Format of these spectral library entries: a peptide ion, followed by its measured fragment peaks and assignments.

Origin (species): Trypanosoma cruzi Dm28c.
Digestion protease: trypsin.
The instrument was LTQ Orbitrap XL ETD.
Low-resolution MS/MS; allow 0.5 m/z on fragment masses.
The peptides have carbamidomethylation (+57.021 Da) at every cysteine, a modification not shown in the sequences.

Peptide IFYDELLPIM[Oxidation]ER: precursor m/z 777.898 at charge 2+
330.3,0.012
343.2,0.017
358.2,0.018
387.2,0.015
426.2,0.018
441.3,0.012
443.3,0.015
451.3,0.025 [y(3)]
469.5,0.011
472.3,0.015
473.2,0.025
490.3,0.018
521.3,0.016
522.3,0.015
537.4,0.018
539.3,0.016
549.4,0.027
555.3,0.012
564.3,0.012
571.4,0.024
584.5,0.012
589.4,0.040
590.4,0.014
597.4,0.052
598.3,0.023
606.5,0.018
616.4,0.011
618.3,0.012
622.3,0.022
623.3,0.024
634.4,0.023
635.4,0.012
640.3,0.012
644.6,0.013
646.4,0.041
648.1,0.019
650.3,0.026 [b(5)-H2O]
652.6,0.016
653.7,0.015
659.4,0.011
660.4,0.018
661.4,1.000 [y(5)]
662.4,0.226 [y(5) iso1]
664.3,0.073
665.4,0.021
668.4,0.043 [b(5)]
669.4,0.015 [b(5) iso1]
670.6,0.067
671.4,0.024
672.5,0.012
692.4,0.018
704.5,0.024
710.4,0.194
711.5,0.054
713.5,0.014
719.5,0.018
721.4,0.013
731.5,0.023
733.4,0.016
735.4,0.014
736.3,0.034
737.4,0.017
738.5,0.013
746.4,0.013
747.5,0.027
748.5,0.014
749.7,0.016
781.3,0.084 [b(6)]
782.4,0.020 [b(6) iso1]
849.4,0.021
850.4,0.072
851.4,0.027
861.7,0.022
866.5,0.049 [a(7)]
867.4,0.014
872.2,0.012
873.4,0.011
876.5,0.054 [b(7)-H2O]
877.5,0.012 [b(7)-H2O iso1]
887.5,0.081 [y(7)]
888.5,0.029 [y(7) iso1]
890.5,0.022
891.5,0.013
894.4,0.299 [b(7)]
895.4,0.103 [b(7) iso1]
924.4,0.012
965.4,0.150
966.4,0.098
967.5,0.019
1016.4,0.022
1064.4,0.054
1065.4,0.032
1067.4,0.016
1131.6,0.028 [y(9)]
1132.6,0.013 [y(9) iso1]
1211.5,0.041
1212.6,0.030
1294.6,0.055 [y(10)]
1322.5,0.014
1339.6,0.012
Match probability: 0.99